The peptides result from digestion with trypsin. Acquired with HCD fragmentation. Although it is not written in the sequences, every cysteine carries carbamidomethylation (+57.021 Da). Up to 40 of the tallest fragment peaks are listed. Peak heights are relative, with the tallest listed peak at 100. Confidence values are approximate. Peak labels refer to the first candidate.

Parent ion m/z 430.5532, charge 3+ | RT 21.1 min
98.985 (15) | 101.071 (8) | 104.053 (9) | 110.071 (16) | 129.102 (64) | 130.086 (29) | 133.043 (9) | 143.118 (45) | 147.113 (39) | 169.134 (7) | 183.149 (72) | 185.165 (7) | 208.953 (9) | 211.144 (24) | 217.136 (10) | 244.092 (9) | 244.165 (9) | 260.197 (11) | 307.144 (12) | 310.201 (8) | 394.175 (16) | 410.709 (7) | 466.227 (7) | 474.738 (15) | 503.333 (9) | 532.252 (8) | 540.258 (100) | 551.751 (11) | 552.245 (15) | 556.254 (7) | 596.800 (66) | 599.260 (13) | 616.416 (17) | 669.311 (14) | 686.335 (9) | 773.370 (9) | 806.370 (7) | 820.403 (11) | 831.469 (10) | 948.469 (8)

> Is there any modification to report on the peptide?
None to report.

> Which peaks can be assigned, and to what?
* 147.113 = y1 +K
* 307.144 = y2 +C
* 394.175 = y3 +S
* 820.403 = y7
* 410.709 = y7^2+
* 948.469 = y8 +Q
* 474.738 = y8^2+
* 540.258 = y9^2+ +M
* 596.800 = y10^2+ +L
* 211.144 = b2 +PL
* 129.102 = y1-H2O
* 130.086 = y1-NH3
* 532.252 = y5-H2O
* 466.227 = y8-NH3^2+
* 183.149 = a2
* 101.071 = imm. Q
* 104.053 = imm. M
* 133.043 = imm. C(cam)

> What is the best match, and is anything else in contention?
PLMQNRGVSCK
Chance of being right: 99%

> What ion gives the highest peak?
At m/z 540.258: y9^2+, corresponding to the last 9 residues (MQNRGVSCK), charge 2+.

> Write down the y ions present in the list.
y1, y2, y3, y7, y8, y9 and y10.